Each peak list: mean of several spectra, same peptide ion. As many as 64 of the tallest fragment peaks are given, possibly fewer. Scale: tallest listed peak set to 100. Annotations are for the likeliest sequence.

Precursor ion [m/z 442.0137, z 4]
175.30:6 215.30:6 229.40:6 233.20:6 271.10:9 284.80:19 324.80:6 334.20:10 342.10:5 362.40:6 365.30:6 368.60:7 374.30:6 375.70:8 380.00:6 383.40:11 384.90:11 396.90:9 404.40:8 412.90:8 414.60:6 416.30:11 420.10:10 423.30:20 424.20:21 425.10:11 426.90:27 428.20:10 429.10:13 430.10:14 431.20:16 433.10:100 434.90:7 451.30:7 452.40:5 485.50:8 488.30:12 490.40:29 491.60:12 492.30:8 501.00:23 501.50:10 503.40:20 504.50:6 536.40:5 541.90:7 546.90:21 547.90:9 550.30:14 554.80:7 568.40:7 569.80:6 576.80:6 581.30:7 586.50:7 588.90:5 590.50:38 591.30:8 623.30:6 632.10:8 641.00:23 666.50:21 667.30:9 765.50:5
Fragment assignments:
416.30 y3 +LKR
503.40 y4 +S
666.50 y5 +Y
765.50 y6 +V
383.40 y6++
433.10 y7++ +V
490.40 y8++ +D
546.90 y9++ +L
590.50 y10++ +S
641.00 y11++ +T
586.50 b5
451.30 b8++ +SLD
501.00 b9++ +V
550.30 b10++ +V
568.40 b5-H2O
384.90 b7-H2O++
632.10 b11++ or y11-H2O++
504.50 y4 M+1
Matches:
  RKTVTSLDVVYSLKR (prob. 0.99)
Chemical formula: C78H137N23O23
Intensity explained: 46%
Bond coverage: 9 of 14
Protein match: Histone H4 (hhf1, P09322)
Position in protein: 79-93
Organism: Schizosaccharomyces pombe
Order not shown by the fragments: R1-V4, L13-R15

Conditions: Sample species: Schizosaccharomyces pombe. Fragmented using CID. Fragment masses are of low resolution, good to about 0.5 m/z.